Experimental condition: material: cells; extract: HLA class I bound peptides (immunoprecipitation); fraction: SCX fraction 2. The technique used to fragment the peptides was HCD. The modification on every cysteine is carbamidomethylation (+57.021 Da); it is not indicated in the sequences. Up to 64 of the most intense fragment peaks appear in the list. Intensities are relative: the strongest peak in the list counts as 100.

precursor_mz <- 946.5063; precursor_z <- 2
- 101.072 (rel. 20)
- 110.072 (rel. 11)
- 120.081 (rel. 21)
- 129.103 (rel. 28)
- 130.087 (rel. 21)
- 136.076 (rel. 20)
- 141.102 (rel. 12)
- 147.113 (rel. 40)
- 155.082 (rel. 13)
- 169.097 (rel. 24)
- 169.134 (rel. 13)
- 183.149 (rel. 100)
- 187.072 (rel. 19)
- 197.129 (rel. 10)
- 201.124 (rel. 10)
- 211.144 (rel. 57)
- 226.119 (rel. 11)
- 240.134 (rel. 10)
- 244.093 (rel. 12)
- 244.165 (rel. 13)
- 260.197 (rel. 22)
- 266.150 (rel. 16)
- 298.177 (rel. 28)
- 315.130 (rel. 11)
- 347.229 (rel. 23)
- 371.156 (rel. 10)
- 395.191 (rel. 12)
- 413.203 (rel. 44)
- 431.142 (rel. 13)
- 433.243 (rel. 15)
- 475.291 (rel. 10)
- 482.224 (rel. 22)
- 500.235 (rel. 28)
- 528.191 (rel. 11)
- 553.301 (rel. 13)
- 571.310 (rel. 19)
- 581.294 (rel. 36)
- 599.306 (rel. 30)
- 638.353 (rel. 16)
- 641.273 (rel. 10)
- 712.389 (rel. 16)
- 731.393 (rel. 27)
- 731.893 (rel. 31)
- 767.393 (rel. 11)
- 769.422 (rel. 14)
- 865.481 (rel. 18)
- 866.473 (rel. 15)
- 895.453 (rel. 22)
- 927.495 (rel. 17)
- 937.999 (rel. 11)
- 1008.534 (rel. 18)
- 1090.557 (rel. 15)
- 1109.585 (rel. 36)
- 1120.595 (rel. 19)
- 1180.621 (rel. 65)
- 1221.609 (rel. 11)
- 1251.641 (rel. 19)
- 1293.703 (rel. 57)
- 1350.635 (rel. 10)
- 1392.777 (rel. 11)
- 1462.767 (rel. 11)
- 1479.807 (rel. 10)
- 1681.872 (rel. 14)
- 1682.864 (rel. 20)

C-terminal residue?
Lysine, written K.

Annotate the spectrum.
y1 +K at 147.113, y2 +L at 260.197, y3 +S at 347.229, y4 +Q at 475.291, y5 +Y at 638.353, y6 +E at 767.393, y7 +Q at 895.453, y8 +I at 1008.534, y9 +T at 1109.585, y10 +A at 1180.621, y11 +I at 1293.703, y12 +V at 1392.777, y13 +S at 1479.807, y15 +SD at 1681.872, b2 +PL at 211.144, b3 +S at 298.177, b4 +D at 413.203, b5 +S at 500.235, b6 +V at 599.306, b7 +I at 712.389, y1-H2O at 129.103, y1-NH3 at 130.087, y13-NH3++ at 731.893, b4-H2O at 395.191, b5-H2O at 482.224, b6-H2O at 581.294, a2 at 183.149, a6 at 571.310, precursor-NH3++ at 937.999, internal LS at 201.124, immonium Q at 101.072, immonium Y at 136.076, y15 isotope at 1682.864

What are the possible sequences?
1. PLSDSVIATIQEYQSLK: 0.99

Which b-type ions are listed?
b2, b3, b4, b5, b6 and b7.